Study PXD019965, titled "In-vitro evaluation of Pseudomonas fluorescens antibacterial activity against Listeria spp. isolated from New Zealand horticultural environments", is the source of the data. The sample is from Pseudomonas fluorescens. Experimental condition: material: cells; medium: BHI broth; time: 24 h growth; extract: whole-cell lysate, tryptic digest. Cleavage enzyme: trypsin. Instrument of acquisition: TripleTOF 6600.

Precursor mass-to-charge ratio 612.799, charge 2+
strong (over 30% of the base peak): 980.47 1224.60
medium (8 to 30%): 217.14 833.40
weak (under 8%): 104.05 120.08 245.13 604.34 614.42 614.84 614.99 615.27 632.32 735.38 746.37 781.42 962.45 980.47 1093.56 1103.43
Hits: {"MLFSNDEIQK": 0.99}
Molecular formula: C53H85N13O18S
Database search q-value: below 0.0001
Peaks accounted for: 1224.60 -> prec; 980.47 -> y8; 833.40 -> y7; 217.14 -> a2; 245.13 -> b2; 1093.56 -> y9; 746.37 -> y6; 104.05 -> imm(M); 632.32 -> y5; 120.08 -> imm(F); 962.45 -> y8-H2O